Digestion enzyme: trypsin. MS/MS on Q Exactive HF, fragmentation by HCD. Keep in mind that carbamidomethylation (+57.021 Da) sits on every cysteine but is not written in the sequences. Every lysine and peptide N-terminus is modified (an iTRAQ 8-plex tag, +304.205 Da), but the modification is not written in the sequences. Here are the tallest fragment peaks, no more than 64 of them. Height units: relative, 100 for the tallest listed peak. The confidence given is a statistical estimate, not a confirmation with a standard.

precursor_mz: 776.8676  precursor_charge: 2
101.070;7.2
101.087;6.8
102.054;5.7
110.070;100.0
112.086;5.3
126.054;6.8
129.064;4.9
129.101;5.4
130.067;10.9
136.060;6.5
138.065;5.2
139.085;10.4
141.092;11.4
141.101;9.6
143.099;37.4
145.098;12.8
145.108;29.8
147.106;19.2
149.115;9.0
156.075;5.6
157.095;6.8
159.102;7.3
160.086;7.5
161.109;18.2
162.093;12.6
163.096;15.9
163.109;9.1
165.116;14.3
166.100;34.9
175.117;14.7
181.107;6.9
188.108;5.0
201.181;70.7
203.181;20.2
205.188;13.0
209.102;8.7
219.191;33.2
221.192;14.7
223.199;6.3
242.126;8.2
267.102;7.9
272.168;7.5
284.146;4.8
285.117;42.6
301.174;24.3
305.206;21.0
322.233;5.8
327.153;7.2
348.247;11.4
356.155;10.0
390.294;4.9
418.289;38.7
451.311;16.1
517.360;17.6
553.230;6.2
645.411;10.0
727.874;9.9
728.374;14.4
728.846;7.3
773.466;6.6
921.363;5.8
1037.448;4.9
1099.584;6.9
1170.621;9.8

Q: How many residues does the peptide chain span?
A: It contains 10 residues.

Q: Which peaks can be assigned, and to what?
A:
y2	285.12
y3	356.16
b1	418.29
b2	517.36
b3	645.41
b4	773.47
y2-H2O	267.10
y5-H3PO4	553.23
y9-H3PO4	1037.45
b7-H3PO4	1099.58
b8-H3PO4	1170.62
a1	390.29
precursor-H3PO4^2+	727.87
imm(Q)	101.07
imm(E)	102.05
imm(H)	110.07
precursor-H3PO4^2+ 13C	728.37

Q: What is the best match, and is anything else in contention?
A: LVQQES[Phospho]QAHE
Match probability: 0.99
Other candidates: n/a